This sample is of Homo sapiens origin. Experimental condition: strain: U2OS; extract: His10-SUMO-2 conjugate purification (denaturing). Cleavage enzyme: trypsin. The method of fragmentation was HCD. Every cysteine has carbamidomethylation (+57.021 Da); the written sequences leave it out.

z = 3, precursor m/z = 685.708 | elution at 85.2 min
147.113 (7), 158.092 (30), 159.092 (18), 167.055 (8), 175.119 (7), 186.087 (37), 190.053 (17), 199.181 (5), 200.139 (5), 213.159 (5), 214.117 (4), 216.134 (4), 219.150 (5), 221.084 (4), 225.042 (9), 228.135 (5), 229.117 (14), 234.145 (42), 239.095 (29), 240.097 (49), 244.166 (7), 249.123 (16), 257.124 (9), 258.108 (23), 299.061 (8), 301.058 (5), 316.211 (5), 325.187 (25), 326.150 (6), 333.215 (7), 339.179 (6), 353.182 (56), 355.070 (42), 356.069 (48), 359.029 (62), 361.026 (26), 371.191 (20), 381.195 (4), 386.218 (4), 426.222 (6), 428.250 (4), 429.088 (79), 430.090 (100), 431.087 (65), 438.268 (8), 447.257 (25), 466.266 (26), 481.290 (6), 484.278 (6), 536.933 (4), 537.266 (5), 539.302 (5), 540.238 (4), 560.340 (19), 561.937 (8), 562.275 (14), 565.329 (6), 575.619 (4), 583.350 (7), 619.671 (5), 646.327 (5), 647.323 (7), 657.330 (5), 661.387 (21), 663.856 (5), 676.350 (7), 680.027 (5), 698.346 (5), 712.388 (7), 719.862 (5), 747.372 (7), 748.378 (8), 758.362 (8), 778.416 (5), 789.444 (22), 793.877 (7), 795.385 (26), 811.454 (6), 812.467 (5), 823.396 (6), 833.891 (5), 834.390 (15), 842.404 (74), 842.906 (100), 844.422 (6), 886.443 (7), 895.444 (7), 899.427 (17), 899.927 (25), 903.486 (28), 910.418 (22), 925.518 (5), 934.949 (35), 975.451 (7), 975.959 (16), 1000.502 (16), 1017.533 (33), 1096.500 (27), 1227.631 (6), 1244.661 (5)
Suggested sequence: EQIIVEVNLNNQTLNVSK (99%)
Modifications: none
Monoisotopic mass: 2054.1008 Da
Intensity explained: 27%
Bonds covered: 15 of 17
Protein: Zinc finger protein 652 (ZNF652, Q9Y2D9)
Protein's organism: Homo sapiens
Neutral mass: 2054.102 Da
Residues whose order the peaks leave open: E1-Q2, N8-L9
Labelled peaks:
- y1, 147.11
- y2-H2O, 216.13
- y2, 234.15
- b2-H2O, 240.10
- b2, 258.11
- y3, 333.22
- b3-H2O, 353.18
- b3, 371.19
- y7-H2O(2+), 386.22
- int. TLNV, 428.25
- y4, 447.26
- b4-H2O, 466.27
- b4, 484.28
- y5, 560.34
- b5-H2O, 565.33
- b5, 583.35
- y6, 661.39
- y12-NH3(2+), 663.86
- p-NH3(3+), 680.03
- b6, 712.39
- y7, 789.44
- b7, 811.45
- y8, 903.49
- y9-NH3, 1000.50
- y9, 1017.53
- y11-NH3, 1227.63
- y11, 1244.66